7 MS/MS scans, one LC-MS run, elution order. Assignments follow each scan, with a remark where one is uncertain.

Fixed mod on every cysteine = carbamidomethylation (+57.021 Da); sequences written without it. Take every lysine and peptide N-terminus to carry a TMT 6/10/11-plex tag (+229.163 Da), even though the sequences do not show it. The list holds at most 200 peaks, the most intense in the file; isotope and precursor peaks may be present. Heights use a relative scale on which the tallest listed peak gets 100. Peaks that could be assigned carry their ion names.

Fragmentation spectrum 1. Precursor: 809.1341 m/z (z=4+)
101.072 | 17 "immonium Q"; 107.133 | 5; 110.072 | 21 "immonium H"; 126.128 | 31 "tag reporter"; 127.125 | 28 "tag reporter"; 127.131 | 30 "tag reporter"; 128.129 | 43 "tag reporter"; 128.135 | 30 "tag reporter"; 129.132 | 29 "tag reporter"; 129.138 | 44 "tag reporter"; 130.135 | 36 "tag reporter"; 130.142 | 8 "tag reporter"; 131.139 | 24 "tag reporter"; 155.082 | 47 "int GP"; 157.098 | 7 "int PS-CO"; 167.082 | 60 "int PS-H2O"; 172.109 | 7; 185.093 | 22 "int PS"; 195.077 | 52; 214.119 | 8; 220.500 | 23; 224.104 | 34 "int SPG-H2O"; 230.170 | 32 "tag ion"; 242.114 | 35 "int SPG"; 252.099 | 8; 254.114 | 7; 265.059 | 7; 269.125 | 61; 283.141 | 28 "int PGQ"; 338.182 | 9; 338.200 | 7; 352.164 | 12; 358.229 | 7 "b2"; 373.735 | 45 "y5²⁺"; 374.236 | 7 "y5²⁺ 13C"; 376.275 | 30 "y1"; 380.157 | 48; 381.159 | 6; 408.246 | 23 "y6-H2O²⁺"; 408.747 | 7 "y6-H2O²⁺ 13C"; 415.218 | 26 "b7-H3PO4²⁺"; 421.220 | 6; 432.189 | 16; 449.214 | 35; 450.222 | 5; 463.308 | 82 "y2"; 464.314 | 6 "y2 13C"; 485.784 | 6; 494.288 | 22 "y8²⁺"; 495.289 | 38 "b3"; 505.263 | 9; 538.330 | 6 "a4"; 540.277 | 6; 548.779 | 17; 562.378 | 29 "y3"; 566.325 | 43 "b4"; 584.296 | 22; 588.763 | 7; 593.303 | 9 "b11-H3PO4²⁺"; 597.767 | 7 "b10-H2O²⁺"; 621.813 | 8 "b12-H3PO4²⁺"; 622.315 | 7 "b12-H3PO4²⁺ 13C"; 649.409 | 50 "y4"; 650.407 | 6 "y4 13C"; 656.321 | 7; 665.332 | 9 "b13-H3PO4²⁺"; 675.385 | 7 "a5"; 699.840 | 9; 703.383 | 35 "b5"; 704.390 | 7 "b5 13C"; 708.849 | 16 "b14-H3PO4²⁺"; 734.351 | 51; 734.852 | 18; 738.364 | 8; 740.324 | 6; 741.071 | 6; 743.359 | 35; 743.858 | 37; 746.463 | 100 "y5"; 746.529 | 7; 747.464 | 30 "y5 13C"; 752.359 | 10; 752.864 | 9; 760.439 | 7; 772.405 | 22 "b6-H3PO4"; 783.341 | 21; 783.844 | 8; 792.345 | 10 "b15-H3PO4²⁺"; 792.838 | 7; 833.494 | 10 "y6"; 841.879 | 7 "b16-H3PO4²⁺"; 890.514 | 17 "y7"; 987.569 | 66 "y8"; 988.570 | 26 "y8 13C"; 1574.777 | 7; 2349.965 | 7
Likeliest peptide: GAHAHS[+79.9663]GPTSAGSSS[+79.9663]VPSPGQPGSPSVSK - low; else GAHAHS[+79.9663]GPTSAGSSSVPS[+79.9663]PGQPGSPSVSK - very low; else GAHAHS[+79.9663]GPTSAGSS[+79.9663]SVPSPGQPGSPSVSK - very low
Same sequence; the site is what is uncertain.
Protein match: Protein piccolo (Pclo, Q9QYX7)

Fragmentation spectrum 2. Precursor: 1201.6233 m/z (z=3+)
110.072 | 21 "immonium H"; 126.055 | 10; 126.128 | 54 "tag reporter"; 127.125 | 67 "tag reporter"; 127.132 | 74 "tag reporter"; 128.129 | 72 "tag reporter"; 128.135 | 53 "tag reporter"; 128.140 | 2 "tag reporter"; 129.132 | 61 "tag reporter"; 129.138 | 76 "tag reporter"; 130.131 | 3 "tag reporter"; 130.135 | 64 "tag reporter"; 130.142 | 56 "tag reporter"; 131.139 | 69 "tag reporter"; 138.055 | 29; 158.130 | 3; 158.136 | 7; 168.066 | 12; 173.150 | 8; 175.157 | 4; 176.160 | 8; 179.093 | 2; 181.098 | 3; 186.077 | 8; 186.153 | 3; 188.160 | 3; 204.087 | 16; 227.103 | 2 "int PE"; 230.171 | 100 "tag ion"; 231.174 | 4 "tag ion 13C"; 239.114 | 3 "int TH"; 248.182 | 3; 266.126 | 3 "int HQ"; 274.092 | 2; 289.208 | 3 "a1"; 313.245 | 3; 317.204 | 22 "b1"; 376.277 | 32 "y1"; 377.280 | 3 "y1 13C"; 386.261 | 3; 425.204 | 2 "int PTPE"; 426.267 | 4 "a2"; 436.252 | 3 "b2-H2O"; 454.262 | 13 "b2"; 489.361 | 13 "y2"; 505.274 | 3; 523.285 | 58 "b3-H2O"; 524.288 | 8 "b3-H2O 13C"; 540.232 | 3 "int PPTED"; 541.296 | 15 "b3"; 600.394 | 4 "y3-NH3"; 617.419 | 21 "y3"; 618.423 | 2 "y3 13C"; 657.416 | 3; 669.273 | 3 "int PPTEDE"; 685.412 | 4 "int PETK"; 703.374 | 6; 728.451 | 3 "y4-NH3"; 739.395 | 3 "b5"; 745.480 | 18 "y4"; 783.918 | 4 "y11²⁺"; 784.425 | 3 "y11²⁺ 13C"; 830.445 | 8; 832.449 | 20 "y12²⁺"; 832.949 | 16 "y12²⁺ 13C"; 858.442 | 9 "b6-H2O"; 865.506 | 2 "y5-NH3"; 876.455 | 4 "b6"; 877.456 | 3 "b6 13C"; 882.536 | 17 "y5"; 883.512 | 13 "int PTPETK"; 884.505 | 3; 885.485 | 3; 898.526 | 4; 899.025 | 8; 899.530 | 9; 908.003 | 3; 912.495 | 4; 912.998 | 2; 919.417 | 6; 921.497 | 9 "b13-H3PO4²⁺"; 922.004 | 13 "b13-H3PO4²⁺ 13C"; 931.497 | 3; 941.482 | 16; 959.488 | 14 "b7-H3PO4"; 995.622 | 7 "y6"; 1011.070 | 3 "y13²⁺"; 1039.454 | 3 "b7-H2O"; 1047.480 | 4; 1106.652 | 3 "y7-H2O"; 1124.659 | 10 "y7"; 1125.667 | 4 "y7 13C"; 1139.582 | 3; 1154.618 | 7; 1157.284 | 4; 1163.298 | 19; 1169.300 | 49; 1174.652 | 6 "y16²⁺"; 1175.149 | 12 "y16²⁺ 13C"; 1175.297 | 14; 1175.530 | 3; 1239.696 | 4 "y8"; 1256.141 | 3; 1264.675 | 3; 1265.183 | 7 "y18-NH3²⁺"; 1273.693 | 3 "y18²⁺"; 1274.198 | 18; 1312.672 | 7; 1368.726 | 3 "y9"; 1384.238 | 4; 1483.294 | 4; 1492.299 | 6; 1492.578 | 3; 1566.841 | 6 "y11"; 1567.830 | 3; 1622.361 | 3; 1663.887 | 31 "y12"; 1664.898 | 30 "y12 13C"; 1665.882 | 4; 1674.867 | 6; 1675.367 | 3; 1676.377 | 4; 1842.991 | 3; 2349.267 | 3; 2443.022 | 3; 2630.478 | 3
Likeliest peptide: SHSPTHT[+79.9663]PTPETKPPTEDELHQQIK - high
Modified residues: phosphorylation on T7
Molecular formula: C146[13C]12H252N38[15N]3O52P
Cleavages seen: 19 of 24
Protein match: Regulator of G-protein signaling 7 (Rgs7, O54829)

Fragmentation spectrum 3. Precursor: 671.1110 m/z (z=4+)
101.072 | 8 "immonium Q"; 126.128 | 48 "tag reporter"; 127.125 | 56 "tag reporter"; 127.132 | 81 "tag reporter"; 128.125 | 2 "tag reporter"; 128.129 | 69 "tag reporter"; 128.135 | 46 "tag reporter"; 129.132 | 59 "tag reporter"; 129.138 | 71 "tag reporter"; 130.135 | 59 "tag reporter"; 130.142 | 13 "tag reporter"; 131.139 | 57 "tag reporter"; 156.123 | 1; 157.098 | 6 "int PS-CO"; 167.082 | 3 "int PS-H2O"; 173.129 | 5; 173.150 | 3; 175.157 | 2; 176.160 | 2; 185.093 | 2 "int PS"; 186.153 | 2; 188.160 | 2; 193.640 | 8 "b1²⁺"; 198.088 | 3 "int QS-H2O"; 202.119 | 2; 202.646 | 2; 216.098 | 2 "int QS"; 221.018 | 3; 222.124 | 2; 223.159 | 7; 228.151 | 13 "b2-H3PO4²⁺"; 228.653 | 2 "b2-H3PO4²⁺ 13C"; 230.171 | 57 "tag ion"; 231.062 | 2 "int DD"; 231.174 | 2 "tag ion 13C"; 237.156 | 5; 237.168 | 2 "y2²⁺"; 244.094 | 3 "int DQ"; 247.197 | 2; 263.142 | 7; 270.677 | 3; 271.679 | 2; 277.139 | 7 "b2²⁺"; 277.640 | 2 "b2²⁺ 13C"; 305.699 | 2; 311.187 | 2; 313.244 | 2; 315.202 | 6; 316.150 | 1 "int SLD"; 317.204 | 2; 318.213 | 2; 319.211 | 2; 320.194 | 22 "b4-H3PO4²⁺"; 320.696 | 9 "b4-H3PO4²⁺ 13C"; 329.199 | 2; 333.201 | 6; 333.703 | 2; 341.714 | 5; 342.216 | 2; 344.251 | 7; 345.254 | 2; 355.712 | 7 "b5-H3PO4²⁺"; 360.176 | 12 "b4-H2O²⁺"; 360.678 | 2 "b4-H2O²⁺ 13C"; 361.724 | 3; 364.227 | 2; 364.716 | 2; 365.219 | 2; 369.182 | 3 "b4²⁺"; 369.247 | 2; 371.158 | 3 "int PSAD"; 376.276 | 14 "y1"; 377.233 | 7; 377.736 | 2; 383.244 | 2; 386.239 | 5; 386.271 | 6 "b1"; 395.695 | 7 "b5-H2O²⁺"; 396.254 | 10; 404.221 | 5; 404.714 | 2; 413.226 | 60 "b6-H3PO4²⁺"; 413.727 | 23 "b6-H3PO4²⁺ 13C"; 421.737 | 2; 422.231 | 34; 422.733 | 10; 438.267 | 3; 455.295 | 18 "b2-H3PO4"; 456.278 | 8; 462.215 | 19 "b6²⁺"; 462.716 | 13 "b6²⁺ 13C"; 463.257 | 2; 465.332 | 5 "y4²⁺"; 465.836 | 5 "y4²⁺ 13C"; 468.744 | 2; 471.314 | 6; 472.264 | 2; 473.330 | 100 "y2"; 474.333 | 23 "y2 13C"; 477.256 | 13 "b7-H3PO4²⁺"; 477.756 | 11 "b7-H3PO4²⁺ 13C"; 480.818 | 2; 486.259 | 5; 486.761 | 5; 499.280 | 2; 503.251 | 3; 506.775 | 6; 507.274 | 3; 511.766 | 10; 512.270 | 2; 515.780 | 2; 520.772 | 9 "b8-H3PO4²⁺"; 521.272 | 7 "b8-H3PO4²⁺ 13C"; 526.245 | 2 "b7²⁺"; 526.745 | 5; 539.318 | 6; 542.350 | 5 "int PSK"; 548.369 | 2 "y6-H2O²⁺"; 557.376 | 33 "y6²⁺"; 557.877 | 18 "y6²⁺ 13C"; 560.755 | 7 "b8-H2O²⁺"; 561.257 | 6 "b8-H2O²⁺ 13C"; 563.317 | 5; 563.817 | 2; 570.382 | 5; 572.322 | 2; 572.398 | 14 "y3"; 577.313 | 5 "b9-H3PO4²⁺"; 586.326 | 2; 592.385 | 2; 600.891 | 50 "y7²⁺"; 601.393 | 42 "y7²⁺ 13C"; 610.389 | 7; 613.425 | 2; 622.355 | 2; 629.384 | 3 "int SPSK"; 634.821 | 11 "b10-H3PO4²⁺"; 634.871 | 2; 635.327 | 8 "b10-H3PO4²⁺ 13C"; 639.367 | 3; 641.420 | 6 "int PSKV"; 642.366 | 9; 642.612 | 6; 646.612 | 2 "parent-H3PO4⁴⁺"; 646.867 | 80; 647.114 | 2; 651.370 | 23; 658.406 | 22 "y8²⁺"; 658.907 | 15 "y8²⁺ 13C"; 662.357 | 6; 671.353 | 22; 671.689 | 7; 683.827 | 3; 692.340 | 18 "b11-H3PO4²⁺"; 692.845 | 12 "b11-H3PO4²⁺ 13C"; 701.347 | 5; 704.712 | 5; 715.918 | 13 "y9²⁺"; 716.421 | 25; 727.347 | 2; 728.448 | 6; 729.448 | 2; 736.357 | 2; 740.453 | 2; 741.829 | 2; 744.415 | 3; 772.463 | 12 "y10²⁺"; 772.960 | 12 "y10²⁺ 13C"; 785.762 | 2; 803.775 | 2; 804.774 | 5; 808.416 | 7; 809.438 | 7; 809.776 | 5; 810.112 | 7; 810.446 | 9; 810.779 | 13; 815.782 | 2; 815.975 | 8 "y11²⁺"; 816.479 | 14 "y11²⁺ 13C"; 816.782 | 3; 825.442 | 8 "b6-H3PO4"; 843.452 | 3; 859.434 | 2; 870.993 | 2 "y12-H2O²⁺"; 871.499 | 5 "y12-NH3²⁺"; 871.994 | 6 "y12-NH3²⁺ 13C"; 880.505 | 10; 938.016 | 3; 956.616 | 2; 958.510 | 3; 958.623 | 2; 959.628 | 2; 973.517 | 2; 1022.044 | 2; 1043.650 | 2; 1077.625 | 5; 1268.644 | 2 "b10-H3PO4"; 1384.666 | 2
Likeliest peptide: RS[+79.9663]PSADQSLDDSPSKVPK - high; else RSPS[+79.9663]ADQSLDDSPSKVPK - very low
Same sequence; the site is what is uncertain.
Modified residues: phosphorylation on S2
Molecular formula: C103[13C]12H193N27[15N]3O40P
Cleavages seen: 14 of 17
Protein match: Potassium voltage-gated channel subfamily KQT member 2 (Kcnq2, Q9Z351)

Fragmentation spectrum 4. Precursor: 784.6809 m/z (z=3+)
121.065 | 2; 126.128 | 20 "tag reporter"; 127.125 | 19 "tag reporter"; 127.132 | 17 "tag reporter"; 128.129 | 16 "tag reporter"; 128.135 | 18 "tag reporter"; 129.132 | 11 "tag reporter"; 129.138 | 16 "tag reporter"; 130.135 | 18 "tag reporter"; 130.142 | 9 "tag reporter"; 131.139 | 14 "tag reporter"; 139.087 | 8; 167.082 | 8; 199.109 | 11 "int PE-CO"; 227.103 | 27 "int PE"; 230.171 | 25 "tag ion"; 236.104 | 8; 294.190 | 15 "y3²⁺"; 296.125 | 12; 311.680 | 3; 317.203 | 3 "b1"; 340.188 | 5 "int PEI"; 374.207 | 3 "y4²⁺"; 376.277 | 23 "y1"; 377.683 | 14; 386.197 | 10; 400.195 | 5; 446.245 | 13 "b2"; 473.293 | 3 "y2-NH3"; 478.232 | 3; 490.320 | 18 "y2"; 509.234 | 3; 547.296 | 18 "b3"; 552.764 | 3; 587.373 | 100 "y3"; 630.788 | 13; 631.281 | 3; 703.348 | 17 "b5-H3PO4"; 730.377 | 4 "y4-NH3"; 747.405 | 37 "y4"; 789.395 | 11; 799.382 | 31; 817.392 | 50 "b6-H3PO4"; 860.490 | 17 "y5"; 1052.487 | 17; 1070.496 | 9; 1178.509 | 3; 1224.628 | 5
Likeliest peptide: SETSS[+79.9663]NPSS[+79.9663]PEICPNK - low; else SETS[+79.9663]SNPSS[+79.9663]PEICPNK - very low; else SETSS[+79.9663]NPS[+79.9663]SPEICPNK - very low; else SETS[+79.9663]SNPS[+79.9663]SPEICPNK - very low
Same sequence; the site is what is uncertain.
Protein match: Rap1 GTPase-activating protein 2 (Rap1gap2, Q5SVL6)

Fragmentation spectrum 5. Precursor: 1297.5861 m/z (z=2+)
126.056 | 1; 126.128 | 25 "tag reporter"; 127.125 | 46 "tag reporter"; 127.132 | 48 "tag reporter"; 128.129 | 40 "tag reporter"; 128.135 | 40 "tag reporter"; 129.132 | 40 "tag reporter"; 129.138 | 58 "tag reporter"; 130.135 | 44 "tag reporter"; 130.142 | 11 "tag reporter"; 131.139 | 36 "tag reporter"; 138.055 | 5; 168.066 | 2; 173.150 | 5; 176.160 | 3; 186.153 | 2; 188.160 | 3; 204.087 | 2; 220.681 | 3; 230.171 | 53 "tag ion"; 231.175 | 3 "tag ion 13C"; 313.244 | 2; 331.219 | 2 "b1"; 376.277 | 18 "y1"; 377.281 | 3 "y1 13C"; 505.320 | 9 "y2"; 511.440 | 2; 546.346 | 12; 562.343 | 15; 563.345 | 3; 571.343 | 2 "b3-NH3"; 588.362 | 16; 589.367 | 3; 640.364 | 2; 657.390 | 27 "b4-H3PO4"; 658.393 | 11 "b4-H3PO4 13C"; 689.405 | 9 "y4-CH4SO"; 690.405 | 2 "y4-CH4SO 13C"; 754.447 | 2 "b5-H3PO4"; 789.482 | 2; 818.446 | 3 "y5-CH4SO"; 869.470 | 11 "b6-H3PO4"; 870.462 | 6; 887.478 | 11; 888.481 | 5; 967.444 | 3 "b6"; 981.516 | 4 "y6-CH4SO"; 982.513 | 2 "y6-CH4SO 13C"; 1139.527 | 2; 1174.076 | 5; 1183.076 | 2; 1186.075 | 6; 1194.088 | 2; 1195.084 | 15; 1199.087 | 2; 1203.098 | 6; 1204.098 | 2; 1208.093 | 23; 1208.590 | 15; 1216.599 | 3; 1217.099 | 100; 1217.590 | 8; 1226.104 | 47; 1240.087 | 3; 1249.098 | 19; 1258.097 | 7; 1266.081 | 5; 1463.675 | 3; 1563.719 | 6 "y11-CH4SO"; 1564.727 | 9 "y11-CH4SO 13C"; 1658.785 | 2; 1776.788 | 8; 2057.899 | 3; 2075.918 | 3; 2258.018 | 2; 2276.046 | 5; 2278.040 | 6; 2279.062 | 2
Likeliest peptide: TTRS[+79.9663]PDTSAYCYETM[+15.9949]EK - low; else TTRSPDTS[+79.9663]AYCYETM[+15.9949]EK - very low; else TTRSPDTSAYCY[+79.9663]ETM[+15.9949]EK - very low; else TTRSPDTSAY[+79.9663]CYETM[+15.9949]EK - very low
Same sequence; the site is what is uncertain.

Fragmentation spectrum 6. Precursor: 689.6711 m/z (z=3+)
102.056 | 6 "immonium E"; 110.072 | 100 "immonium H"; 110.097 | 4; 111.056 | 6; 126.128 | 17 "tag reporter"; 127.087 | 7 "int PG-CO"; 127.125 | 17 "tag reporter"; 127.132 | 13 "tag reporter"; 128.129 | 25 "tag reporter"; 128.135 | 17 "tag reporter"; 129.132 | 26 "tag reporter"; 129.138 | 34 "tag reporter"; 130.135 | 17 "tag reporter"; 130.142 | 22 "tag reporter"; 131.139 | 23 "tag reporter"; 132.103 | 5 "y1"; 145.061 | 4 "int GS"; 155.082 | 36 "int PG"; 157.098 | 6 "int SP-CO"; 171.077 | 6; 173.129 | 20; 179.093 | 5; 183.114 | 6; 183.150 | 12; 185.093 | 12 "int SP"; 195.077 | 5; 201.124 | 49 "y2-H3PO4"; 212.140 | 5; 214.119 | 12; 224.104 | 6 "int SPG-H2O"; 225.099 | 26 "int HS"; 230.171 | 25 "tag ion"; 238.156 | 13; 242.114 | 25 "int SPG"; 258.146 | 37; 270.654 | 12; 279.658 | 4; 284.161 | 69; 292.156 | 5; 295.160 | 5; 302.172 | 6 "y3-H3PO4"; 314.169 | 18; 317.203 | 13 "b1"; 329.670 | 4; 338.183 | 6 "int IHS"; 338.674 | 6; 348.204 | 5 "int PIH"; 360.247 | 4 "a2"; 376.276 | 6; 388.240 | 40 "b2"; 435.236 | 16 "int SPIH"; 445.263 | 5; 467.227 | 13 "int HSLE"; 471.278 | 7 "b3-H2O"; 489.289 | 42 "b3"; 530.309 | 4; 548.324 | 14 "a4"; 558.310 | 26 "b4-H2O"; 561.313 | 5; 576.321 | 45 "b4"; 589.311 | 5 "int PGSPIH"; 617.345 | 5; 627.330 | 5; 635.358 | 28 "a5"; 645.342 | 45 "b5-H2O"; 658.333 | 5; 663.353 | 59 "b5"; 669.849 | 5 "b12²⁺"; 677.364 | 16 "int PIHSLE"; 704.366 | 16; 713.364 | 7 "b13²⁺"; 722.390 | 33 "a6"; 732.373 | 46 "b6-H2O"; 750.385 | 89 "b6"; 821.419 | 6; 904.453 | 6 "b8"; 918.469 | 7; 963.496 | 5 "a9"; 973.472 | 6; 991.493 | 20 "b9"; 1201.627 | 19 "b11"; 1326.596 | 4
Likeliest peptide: SATSSSPGSPIHSLETS[+79.9663]L - moderate; else SATSSSPGSPIHSLET[+79.9663]SL - very low; else SATSSSPGSPLHSLET[+79.9663]SL - very low; else SATSSSPGSPIHS[+79.9663]LETSL - very low

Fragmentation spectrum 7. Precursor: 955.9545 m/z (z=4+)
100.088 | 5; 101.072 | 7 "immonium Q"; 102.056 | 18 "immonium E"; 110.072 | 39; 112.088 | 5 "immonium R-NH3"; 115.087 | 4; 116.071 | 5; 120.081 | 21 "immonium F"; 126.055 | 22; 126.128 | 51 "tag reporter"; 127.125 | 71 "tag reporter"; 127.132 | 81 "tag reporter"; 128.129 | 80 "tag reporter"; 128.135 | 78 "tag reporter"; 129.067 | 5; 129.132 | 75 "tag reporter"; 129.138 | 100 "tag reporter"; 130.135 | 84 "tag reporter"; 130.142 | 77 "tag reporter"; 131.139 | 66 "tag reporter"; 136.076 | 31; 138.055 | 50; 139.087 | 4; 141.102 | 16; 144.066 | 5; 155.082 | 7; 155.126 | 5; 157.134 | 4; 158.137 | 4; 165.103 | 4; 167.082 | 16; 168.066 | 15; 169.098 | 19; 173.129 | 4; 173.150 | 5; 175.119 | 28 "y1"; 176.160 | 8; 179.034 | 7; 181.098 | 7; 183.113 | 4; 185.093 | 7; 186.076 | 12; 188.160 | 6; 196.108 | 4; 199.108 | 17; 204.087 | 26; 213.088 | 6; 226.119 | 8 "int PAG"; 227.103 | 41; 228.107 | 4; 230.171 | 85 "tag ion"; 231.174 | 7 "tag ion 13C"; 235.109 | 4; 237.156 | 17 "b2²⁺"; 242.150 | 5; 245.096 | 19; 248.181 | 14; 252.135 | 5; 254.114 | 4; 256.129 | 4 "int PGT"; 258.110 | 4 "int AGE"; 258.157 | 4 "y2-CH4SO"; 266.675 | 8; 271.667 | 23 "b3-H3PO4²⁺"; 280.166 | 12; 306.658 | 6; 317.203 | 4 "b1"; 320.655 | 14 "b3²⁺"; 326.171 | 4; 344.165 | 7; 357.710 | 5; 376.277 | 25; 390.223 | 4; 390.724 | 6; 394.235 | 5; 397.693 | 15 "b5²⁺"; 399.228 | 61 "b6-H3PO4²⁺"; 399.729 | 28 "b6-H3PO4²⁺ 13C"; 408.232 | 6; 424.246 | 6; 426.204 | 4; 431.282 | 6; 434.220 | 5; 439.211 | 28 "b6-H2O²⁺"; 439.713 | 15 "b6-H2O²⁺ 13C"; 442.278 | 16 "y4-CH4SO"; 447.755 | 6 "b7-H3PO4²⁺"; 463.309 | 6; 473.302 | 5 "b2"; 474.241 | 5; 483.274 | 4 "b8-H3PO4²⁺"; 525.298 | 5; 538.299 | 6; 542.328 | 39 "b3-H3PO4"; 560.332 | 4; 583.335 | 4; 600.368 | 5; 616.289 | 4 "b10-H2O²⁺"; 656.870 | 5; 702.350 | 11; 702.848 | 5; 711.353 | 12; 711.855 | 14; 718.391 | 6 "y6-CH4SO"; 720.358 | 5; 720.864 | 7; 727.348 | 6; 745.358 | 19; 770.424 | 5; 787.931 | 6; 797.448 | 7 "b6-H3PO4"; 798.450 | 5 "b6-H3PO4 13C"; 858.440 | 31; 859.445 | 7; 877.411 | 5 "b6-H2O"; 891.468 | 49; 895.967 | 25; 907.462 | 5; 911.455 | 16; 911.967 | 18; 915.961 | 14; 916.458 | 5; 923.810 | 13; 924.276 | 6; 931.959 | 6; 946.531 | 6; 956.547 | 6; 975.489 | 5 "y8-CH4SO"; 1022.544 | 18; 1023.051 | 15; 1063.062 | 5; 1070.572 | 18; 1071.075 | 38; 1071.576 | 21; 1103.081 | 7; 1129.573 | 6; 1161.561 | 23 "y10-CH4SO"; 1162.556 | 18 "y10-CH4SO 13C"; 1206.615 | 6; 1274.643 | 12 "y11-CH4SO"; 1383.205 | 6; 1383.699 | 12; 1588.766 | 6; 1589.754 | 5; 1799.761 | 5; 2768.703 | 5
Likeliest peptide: SRS[+79.9663]PGTPAGEGSGS[+79.9663]PPKWQIGEQEFEALM[+15.9949]R - low; else SRS[+79.9663]PGTPAGEGS[+79.9663]GSPPKWQIGEQEFEALM[+15.9949]R - very low
Same sequence; the site is what is uncertain.

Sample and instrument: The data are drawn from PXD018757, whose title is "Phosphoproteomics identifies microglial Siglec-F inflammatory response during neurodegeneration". Biological source: Mus musculus. Protease: trypsin. Fragmentation = HCD.